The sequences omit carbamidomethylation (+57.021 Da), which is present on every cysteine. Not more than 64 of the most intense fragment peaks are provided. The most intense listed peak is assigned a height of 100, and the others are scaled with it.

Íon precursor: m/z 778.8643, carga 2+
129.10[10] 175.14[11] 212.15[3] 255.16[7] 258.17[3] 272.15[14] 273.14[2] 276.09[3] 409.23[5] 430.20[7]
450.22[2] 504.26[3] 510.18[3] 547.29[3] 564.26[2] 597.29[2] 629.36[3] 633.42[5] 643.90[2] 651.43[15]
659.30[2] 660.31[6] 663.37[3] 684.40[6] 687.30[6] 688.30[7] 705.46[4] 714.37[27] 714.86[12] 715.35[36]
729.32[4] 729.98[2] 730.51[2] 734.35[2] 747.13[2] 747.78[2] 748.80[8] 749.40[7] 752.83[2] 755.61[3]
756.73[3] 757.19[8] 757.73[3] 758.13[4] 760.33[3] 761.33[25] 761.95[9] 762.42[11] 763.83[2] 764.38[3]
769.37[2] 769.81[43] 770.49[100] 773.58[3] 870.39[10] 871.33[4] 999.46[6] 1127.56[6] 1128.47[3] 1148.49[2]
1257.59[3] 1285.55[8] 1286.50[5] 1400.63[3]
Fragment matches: 175.14 (y1 +R) | 272.15 (y2 +P) | 409.23 (y3 +H) | 510.18 (y4 +T) | 597.29 (y5 +S) | 684.40 (y6 +S) | 870.39 (y7 +W) | 999.46 (y8 +E) | 1127.56 (y9 +Q) | 564.26 (y9(2+)) | 714.37 (y12(2+) +SGR) | 430.20 (b4) | 687.30 (b6 +QE) | 1148.49 (b10) | 1285.55 (b11 +H) | 255.16 (y2-NH3) | 659.30 (a6) | 1257.59 (a11) | 769.81 (precursor-H2O(2+)) | 871.33 (y7+i) | 1128.47 (y9+i) | 1286.50 (b11+i)
ID: ESGRQEWSSTHPR, secure
PTMs: none | Formula: C64H97N23O23 | Calculated mass: 1555.7128 Da | Bonds covered: 10 of 12 | Protein: Cornulin (CRNN, Q9UBG3) | Protein positions: 411-423 | Stretches of unproven order: S2-R4

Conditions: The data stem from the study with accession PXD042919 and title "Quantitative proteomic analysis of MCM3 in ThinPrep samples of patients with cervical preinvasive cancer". The sample is from Homo sapiens. Digested with trypsin. The fragment scans are low resolution (about ±0.5 m/z).